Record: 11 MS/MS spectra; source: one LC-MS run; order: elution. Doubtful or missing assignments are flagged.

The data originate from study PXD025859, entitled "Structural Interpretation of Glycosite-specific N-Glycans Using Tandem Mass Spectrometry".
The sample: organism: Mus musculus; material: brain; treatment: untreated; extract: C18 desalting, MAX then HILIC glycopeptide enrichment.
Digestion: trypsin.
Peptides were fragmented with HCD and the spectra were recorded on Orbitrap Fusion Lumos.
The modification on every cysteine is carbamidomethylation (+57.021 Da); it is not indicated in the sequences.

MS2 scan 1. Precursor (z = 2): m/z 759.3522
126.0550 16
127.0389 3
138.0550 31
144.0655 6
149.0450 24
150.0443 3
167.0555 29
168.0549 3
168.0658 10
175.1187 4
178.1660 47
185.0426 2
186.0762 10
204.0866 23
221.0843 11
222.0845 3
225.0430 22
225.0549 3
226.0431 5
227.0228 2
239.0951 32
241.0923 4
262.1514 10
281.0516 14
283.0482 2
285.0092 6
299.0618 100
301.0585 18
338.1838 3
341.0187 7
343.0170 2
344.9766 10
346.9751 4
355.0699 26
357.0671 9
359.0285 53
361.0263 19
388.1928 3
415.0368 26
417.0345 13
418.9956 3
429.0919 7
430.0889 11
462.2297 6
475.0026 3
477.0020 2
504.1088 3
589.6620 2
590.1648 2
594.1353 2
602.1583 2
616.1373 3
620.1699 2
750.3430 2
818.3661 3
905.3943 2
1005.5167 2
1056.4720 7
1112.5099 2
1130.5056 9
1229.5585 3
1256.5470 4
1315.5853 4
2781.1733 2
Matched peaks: 175.12 -> y1 +R, 262.15 -> y2 +S, 462.23 -> y4 +AE, 818.37 -> y8, 905.39 -> y9 +S, 1130.51 -> y11 +PQ, 388.19 -> b4, 1056.47 -> b11, 1256.55 -> b13 +AE, 750.34 -> precursor-H2O²⁺
Peptide matches:
- SGSRPQSPSGDAESR, probability 90%
Share of listed intensity explained: 7%
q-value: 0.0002

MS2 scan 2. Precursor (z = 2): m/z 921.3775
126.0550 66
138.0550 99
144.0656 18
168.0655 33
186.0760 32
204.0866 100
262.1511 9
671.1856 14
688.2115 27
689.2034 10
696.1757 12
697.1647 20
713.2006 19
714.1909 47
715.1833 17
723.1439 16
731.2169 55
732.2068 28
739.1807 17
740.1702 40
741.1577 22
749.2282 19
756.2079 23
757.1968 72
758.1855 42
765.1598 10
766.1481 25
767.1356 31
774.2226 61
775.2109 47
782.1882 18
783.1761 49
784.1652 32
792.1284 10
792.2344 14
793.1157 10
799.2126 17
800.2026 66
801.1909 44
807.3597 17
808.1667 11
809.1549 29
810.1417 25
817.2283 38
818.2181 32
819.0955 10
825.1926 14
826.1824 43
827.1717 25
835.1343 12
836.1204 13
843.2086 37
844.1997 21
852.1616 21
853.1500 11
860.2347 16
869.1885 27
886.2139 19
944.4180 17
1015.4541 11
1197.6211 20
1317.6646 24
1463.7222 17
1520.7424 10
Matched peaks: 262.15 -> y2 +SR, 807.36 -> y9, 944.42 -> y10 +H, 1015.45 -> y11 +A
Peptide matches:
- DSEGWDHAHGGGTGDTSR, probability 60%

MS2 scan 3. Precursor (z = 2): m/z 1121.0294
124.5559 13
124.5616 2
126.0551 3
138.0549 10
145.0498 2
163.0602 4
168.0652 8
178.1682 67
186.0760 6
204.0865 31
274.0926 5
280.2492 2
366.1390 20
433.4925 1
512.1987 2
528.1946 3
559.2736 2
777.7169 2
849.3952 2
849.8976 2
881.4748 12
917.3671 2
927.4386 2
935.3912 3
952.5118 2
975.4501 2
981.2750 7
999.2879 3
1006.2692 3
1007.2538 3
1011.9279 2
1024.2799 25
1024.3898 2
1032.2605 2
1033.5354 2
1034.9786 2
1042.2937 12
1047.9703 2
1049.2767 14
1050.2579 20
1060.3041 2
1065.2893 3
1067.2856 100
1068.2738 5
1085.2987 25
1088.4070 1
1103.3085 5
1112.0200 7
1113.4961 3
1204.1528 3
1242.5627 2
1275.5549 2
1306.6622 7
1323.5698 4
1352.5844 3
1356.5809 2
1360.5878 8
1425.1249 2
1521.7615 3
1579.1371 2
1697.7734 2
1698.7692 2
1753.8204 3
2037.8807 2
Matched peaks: 559.27 -> y5, 881.47 -> y8 +PPK, 952.51 -> y9 +A, 1306.66 -> y12 +PQE, 1521.76 -> y14 +SQ, 927.44 -> y17²⁺ +CTA, 1034.98 -> y20²⁺ +SGA, 935.39 -> b10, 1360.59 -> b14, 1047.97 -> b21²⁺, 917.37 -> b10-H2O, 1112.02 -> precursor-H2O²⁺
Peptide matches:
- ATSGACTASQPQEAPPKPAEDK, probability 90%
Share of listed intensity explained: 10%
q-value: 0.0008

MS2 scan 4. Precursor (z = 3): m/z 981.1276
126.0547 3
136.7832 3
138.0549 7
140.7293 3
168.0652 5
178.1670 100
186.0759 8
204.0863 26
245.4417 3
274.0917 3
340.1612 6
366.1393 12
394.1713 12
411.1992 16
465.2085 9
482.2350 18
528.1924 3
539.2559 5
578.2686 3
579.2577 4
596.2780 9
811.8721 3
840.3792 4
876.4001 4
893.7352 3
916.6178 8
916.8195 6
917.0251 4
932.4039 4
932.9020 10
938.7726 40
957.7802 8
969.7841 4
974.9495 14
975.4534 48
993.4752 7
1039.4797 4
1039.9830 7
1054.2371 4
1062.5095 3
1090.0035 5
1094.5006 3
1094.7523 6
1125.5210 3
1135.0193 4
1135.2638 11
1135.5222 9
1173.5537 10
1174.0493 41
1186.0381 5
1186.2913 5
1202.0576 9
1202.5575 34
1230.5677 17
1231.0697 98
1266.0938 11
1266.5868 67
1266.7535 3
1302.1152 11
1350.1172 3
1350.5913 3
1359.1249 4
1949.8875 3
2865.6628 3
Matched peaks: 1062.51 -> y11, 811.87 -> y19²⁺, 840.38 -> y20²⁺ +G, 974.95 -> y23²⁺ +PTA, 1173.55 -> y27²⁺, 1202.06 -> y28²⁺ +G, 1230.57 -> y29²⁺ +G, 1266.09 -> y30²⁺ +A, 340.16 -> b4, 411.20 -> b5 +A, 482.24 -> b6 +A, 539.26 -> b7 +G, 596.28 -> b8 +G, 993.48 -> b12, 1350.12 -> y32-NH3²⁺, 394.17 -> b5-NH3, 465.21 -> b6-NH3, 578.27 -> b8-H2O, 579.26 -> b8-NH3, 975.45 -> precursor-NH3³⁺
Peptide matches:
- AGPNAAGGPATQPTAGGGSGSGSASGSASSGERPK, probability 90%
Share of listed intensity explained: 26%
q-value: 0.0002

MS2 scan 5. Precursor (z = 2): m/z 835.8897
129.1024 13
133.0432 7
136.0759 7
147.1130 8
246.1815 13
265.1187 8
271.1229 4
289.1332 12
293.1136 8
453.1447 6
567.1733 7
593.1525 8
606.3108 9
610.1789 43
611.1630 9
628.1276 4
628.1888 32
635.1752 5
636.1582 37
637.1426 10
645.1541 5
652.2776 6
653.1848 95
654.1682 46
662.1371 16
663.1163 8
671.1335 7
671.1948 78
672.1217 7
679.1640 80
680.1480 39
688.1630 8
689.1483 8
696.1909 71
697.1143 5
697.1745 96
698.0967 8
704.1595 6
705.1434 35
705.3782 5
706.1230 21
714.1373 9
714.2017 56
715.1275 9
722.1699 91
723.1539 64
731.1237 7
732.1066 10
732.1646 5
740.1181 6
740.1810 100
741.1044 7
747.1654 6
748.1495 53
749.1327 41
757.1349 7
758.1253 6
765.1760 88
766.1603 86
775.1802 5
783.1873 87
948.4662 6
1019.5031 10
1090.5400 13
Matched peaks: 147.11 -> y1 +K, 246.18 -> y2 +V, 606.31 -> y6, 705.38 -> y7 +V, 948.47 -> y9 +NE, 1019.50 -> y10 +A, 1090.54 -> y11 +A, 293.11 -> b2 +YE, 453.14 -> b3 +C, 652.28 -> b5 +KA, 129.10 -> y1-H2O, 265.12 -> a2, 133.04 -> C(cam) immonium, 136.08 -> Y immonium
Peptide matches:
- YECKAANEVSSADVK, probability 90%
Share of listed intensity explained: 7%
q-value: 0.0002

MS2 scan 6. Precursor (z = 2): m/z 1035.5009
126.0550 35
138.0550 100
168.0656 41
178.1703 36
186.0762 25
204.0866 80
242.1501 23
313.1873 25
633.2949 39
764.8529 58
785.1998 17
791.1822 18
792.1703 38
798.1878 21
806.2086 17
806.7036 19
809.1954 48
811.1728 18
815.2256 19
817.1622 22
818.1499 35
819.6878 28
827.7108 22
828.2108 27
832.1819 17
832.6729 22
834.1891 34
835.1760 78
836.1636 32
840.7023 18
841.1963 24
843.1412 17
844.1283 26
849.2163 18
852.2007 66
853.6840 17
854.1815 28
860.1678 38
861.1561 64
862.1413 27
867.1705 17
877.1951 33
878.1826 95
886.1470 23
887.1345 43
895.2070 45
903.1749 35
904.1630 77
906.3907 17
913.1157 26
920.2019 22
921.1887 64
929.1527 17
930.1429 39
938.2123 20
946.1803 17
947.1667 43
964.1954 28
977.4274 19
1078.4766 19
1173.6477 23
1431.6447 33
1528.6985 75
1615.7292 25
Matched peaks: 633.29 -> y6, 906.39 -> y9 +ASD, 977.43 -> y10 +A, 1078.48 -> y11 +T, 1431.64 -> y15, 1528.70 -> y16 +P, 764.85 -> y16²⁺, 1615.73 -> y17 +S, 242.15 -> b2 +IQ, 313.19 -> b3 +A
Peptide matches:
- IQAAASPPANATAASDTNAGDR, probability 90%
Share of listed intensity explained: 15%
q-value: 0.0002

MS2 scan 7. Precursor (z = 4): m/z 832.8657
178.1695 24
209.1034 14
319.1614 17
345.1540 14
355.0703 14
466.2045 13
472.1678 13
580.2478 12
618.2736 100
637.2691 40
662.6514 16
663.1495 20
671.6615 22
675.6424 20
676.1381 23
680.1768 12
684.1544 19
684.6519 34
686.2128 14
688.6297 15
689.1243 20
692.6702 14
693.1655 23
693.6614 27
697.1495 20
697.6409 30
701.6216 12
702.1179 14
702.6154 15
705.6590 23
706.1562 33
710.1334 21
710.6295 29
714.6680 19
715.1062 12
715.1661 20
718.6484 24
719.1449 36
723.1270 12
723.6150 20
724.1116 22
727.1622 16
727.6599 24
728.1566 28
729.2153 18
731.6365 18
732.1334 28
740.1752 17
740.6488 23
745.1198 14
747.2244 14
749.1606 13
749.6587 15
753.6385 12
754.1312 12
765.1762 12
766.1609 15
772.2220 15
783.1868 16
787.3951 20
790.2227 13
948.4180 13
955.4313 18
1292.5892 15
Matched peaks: 319.16 -> y3 +GDK, 618.27 -> y6 +PSD, 955.43 -> y20²⁺, 209.10 -> b2 +HA, 466.20 -> b4 +EQ, 580.25 -> b5 +N, 637.27 -> b6 +G, 948.42 -> b9 +PVD
Peptide matches:
- HAEQNGPVDGQGDNPGSQAAEHGADTAVPSDGDK, probability 60%

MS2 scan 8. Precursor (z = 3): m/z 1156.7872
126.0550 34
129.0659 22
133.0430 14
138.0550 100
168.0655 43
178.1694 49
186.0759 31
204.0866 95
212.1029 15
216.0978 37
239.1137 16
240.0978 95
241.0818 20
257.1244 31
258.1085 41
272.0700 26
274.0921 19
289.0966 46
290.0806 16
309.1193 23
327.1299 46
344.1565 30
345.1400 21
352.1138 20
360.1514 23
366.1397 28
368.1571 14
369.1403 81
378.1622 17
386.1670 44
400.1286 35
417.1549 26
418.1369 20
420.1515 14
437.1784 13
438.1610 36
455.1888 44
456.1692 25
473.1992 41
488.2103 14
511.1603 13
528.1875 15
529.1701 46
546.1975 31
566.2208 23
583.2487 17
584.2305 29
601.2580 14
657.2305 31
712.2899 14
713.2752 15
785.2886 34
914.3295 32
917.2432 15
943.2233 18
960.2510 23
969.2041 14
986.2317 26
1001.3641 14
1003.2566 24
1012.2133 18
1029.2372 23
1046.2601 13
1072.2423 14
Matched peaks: 378.16 -> y4, 240.10 -> b2 +[-17.0265]-QQ, 369.14 -> b3 +E, 529.17 -> b4 +C, 657.23 -> b5 +Q, 785.29 -> b6 +Q, 914.33 -> b7 +E, 1001.36 -> b8 +S, 360.15 -> y4-H2O, 488.21 -> y5-H2O, 352.11 -> b3-NH3, 511.16 -> b4-H2O, 212.10 -> a2, 327.13 -> internal QES-H2O, 344.16 -> internal SQQ, 345.14 -> internal QES, 368.16 -> internal QQE-H2O, 386.17 -> internal QQE, 400.13 -> internal QEC-H2O, 417.15 -> internal CQQ, 418.14 -> internal QEC, 473.20 -> internal QQES, 546.20 -> internal QECQ, 133.04 -> C(cam) immonium
Peptide matches:
- [-17.0265]-QQECQQESQQECQQESQQESQQESQQGSS, probability 90%
Share of listed intensity explained: 40%
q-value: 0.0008

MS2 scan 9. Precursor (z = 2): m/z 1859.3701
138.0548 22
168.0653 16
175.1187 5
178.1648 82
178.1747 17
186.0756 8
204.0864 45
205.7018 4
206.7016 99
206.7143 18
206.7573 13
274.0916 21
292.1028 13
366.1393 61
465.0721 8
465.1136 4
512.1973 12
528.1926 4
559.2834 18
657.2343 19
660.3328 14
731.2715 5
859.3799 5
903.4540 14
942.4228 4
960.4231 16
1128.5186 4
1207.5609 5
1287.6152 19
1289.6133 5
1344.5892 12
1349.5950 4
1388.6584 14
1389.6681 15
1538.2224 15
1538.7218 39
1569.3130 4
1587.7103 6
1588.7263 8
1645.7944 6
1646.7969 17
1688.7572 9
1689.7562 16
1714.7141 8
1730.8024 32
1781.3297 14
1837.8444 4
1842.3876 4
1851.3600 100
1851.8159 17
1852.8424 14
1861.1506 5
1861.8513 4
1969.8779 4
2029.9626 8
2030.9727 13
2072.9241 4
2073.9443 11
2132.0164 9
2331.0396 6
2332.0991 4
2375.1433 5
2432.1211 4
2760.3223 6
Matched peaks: 175.12 -> y1 +R, 559.28 -> y5, 660.33 -> y6 +T, 903.45 -> y9 +GSV, 1287.62 -> y13, 1388.66 -> y14 +T, 1645.79 -> y17 +GSI, 1861.85 -> y19 +TD, 2029.96 -> y21 +PA, 859.38 -> b10, 960.42 -> b11 +T, 1128.52 -> b13 +PA, 1344.59 -> b15 +TD, 1587.71 -> b18 +GSV, 1688.76 -> b19 +T, 2072.92 -> b23, 942.42 -> b11-H2O, 1389.67 -> y14 isotope, 1588.73 -> b18 isotope, 1689.76 -> b19 isotope, 2030.97 -> y21 isotope
Peptide matches:
- SATPATDGSATPATDGSVTPATDGSITPATDGSVTPATDR, probability 90%
Share of listed intensity explained: 21%
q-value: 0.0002

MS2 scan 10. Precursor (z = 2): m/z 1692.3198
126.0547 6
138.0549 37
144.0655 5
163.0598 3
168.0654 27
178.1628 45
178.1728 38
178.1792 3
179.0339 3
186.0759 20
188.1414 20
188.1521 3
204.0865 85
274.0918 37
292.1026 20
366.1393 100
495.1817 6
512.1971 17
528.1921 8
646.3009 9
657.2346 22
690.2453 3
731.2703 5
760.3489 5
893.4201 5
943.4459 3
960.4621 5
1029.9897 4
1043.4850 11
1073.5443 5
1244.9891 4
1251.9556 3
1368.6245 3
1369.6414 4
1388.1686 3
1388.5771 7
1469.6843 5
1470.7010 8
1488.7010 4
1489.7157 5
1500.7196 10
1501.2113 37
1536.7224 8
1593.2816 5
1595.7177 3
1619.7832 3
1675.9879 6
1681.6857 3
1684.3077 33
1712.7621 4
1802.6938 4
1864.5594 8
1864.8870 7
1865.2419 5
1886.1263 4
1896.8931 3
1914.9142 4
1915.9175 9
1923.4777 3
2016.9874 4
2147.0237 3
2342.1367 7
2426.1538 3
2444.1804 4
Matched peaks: 646.30 -> y6, 760.35 -> y7 +N, 960.46 -> y9 +SL, 1073.54 -> y10 +L, 1488.70 -> y14, 1914.91 -> y18, 1043.49 -> b10, 1469.68 -> b14, 943.45 -> y9-NH3, 1470.70 -> y14-H2O, 1896.89 -> y18-H2O, 1489.72 -> y14 isotope
Peptide matches:
- AELAPETTETPVETPETVQATDLSLNPEEGSK, probability 60%

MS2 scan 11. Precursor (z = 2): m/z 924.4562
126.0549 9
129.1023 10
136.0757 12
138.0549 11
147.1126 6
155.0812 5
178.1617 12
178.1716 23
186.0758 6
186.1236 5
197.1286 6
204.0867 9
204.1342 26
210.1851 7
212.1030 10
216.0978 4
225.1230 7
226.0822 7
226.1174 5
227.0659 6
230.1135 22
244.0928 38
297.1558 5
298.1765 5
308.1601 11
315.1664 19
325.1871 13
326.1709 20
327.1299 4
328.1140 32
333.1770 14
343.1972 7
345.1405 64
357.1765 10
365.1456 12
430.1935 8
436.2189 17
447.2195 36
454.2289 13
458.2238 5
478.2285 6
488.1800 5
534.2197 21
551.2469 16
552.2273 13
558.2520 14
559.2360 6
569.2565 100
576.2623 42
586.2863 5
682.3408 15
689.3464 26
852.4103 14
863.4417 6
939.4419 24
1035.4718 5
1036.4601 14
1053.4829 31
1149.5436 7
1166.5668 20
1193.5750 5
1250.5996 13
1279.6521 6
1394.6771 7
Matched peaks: 147.11 -> y1 +K, 204.13 -> y2 +G, 333.18 -> y3 +E, 447.22 -> y4 +N, 576.26 -> y5 +E, 689.35 -> y6 +I, 852.41 -> y7 +Y, 939.44 -> y8 +S, 1053.48 -> y9 +N, 1166.57 -> y10 +L, 1279.65 -> y11 +L, 1394.68 -> y12 +D, 225.12 -> b2 +[-17.0265]-QL, 326.17 -> b3 +T, 454.23 -> b4 +Q, 569.26 -> b5 +D, 682.34 -> b6 +L, 129.10 -> y1-H2O, 186.12 -> y2-H2O, 315.17 -> y3-H2O, 430.19 -> y4-NH3, 558.25 -> y5-H2O, 559.24 -> y5-NH3, 1035.47 -> y9-H2O, 1036.46 -> y9-NH3, 1149.54 -> y10-NH3, 308.16 -> b3-H2O, 436.22 -> b4-H2O, 551.25 -> b5-H2O, 552.23 -> b5-NH3, 197.13 -> a2, 298.18 -> a3, 212.10 -> internal TQ-H2O, 216.10 -> internal QD-CO, 230.11 -> internal TQ, 244.09 -> internal QD, 325.19 -> internal LTQ-H2O, 327.13 -> internal TQD-H2O, 343.20 -> internal LTQ, 345.14 -> internal TQD, 357.18 -> internal QDL, 365.15 -> internal NSY, 458.22 -> internal LTQD, 478.23 -> internal LNSY, 136.08 -> Y immonium
Peptide matches:
- [-17.0265]-QLTQDLLNSYIENEGK, probability 99%
Share of listed intensity explained: 80%
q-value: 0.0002